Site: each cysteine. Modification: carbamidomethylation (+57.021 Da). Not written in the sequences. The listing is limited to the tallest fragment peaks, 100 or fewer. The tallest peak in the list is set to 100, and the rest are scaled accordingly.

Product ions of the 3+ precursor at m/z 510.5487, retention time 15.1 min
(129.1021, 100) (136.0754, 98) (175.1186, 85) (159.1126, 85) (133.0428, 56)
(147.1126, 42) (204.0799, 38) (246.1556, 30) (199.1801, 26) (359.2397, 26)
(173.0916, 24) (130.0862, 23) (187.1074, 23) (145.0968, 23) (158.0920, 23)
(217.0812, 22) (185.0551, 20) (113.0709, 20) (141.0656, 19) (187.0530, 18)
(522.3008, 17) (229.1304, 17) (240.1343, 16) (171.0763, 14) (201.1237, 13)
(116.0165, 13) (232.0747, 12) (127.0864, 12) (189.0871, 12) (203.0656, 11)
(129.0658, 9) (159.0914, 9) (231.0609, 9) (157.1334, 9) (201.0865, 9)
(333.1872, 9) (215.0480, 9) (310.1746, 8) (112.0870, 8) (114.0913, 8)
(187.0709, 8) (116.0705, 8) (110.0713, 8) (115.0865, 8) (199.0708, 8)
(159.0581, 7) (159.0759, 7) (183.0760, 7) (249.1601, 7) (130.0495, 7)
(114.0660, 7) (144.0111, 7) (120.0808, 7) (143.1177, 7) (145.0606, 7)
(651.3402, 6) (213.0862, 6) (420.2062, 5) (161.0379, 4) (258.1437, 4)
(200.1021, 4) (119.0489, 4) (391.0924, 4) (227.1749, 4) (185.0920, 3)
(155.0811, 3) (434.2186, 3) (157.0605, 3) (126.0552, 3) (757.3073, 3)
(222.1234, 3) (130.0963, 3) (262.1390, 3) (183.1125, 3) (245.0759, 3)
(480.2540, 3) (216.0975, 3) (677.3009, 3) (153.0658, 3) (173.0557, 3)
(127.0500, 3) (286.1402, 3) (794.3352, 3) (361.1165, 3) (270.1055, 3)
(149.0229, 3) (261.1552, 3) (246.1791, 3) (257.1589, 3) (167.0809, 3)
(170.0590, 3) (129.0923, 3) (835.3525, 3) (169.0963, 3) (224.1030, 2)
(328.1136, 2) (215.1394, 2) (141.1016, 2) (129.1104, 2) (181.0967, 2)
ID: CAEKCDDEYLAR
Assignment confidence: 98%
Modified residues: only the fixed ones
Formula: C61H96N18O24S2
Monoisotopic mass: 1528.6286 Da
Matched intensity: 33%
Bonds covered: 7 of 11
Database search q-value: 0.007
Measured neutral mass: 1528.624 Da
Order taken from the database: C1-A2, K4-D7
Peak identities: 112.09 -> immonium R-NH3, 133.04 -> a1, 136.08 -> immonium Y, 158.09 -> y1-NH3, 175.12 -> y1, 204.08 -> a2, 229.13 -> y2-NH3, 232.07 -> b2, 246.16 -> y2, 359.24 -> y3, 361.12 -> b3, 391.09 -> internal CDD, 522.30 -> y4, 651.34 -> y5

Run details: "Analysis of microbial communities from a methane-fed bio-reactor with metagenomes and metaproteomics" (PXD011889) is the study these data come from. Recorded for this sample: organism: bioreactor microbial community (Methylocystis, Pseudoxanthomonas, Meiothermus); treatment: methane with selenate as electron acceptor. The digest was prepared with trypsin. The measurements used Q Exactive Plus as the mass spectrometer and HCD for fragmentation.